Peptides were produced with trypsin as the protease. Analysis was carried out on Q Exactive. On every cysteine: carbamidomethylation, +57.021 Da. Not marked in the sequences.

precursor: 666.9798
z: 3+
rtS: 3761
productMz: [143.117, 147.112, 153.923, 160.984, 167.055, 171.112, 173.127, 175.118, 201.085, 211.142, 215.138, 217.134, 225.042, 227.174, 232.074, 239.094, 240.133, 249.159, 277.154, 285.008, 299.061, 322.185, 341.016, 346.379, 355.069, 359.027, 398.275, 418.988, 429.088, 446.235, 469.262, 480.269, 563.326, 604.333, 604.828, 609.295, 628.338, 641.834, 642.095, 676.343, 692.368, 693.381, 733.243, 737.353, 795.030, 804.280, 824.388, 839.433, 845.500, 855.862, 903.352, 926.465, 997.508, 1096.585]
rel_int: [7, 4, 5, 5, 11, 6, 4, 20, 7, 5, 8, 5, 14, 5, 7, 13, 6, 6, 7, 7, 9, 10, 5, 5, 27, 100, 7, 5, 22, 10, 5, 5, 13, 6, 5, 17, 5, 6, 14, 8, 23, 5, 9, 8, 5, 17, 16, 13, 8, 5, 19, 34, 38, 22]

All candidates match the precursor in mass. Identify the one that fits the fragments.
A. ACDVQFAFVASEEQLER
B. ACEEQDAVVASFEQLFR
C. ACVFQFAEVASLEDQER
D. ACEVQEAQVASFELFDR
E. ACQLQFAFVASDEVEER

The peptide is ACEEQDAVVASFEQLFR (B).

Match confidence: 0.99
Marked peaks: 175.118 [y(1)+], 232.074 [b(2)+], 322.185 [y(2)+], 563.326 [y(4)+], 692.368 [y(5)+], 733.243 [b(6)+], 804.280 [b(7)+], 839.433 [y(6)+], 903.352 [b(8)+], 926.465 [y(7)+], 997.508 [y(8)+], 1096.585 [y(9)+]